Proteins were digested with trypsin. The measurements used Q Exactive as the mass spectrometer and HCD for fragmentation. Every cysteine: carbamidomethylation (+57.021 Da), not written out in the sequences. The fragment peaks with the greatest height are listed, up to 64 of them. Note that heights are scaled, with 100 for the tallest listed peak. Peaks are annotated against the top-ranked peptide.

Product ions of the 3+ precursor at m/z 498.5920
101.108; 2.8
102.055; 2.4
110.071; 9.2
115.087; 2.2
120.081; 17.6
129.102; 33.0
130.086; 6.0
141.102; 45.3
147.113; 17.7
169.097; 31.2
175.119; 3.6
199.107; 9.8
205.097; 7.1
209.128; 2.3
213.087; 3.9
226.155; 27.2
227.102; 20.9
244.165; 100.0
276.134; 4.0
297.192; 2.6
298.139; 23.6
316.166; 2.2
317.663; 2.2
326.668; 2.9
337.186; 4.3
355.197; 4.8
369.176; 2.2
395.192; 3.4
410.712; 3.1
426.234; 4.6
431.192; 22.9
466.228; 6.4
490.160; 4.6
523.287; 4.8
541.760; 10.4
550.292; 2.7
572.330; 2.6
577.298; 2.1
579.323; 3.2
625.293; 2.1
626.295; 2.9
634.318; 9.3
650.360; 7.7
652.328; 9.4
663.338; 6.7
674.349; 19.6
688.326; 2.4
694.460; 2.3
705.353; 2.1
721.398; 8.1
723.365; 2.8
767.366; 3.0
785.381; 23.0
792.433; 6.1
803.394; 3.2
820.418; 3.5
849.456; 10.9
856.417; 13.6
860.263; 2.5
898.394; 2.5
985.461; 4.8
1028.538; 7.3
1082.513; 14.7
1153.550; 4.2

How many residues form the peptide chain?
It has 14 residues.

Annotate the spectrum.
147.11 y1; 244.17 y2; 577.30 y5; 674.35 y6; 803.39 y7; 1028.54 y9; 550.29 y10++; 663.34 y12++; 169.10 b2; 395.19 b4; 466.23 b5; 820.42 b8; 410.71 b8++; 129.10 y1-H2O; 130.09 y1-NH3; 226.16 y2-H2O; 785.38 y7-H2O; 337.19 b7-H2O++; 141.10 a2; 199.11 int. PE-CO; 213.09 int. DP; 227.10 int. PE; 297.19 int. APK; 298.14 int. APE; 316.17 int. PAF; 355.20 int. PKE; 369.18 int. APEA; 426.23 int. EAPK; 431.19 int. PAFD; 523.29 int. PEAPK; 652.33 int. PEAPKE; 101.11 immonium K; 102.06 immonium E; 120.08 immonium F

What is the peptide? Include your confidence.
1. PAPEAPKEPAFDPK (prob. 99%)